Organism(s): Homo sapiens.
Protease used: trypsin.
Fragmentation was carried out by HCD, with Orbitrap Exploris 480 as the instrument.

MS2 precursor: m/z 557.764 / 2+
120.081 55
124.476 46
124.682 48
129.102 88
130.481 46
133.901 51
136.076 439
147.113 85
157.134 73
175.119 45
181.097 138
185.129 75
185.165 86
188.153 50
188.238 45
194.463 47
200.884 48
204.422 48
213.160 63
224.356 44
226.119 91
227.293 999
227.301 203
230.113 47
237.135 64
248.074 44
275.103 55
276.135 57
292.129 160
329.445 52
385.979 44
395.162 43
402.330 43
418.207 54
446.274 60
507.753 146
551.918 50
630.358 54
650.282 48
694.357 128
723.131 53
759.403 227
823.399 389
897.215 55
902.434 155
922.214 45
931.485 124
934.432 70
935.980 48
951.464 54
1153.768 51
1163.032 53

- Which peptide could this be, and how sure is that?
  YQETM[Oxidation]SAIR
Posterior probability: 0.99

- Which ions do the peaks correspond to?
  175.119 y1, 446.274 y4, 694.357 y6, 823.399 y7, 951.464 y8, 292.129 b2, 630.358 y6-CH4SO, 759.403 y7-CH4SO, 934.432 y8-NH3, 275.103 b2-NH3, 136.076 immonium Y

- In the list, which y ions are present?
  y1, y4, y6, y7 and y8.

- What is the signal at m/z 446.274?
  At m/z 446.274: y4, corresponding to the last 4 residues (SAIR), charge 1+.